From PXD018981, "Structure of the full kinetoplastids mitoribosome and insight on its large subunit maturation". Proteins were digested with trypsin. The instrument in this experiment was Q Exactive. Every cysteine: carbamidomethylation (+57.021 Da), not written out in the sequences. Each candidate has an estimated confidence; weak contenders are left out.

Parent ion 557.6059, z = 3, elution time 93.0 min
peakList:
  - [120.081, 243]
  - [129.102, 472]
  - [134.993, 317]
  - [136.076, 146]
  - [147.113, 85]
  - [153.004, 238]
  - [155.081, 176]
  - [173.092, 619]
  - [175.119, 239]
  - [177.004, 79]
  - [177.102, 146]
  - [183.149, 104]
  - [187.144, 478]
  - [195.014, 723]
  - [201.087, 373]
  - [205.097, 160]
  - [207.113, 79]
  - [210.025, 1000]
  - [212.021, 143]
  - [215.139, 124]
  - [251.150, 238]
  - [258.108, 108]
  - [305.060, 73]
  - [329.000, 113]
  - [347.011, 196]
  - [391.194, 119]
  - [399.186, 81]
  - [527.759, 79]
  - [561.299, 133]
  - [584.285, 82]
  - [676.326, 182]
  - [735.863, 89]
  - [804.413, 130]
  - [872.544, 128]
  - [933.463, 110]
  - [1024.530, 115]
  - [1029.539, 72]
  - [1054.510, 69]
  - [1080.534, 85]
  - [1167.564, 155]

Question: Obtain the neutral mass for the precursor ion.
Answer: 1669.796 Da, found by subtracting 1.00728 from the m/z and multiplying the difference by 3.

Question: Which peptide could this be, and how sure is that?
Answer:
1. AEGFVSFEKDAVTDR, 99%

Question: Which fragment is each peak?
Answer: 120.08 is F immonium, 173.09 is a2, 175.12 is y1, 201.09 is b2, 258.11 is b3, 391.19 is y3, 561.30 is y5, 584.29 is y10++, 676.33 is y6, 735.86 is y13++, 804.41 is y7, 933.46 is y8, 1080.53 is y9, 1167.56 is y10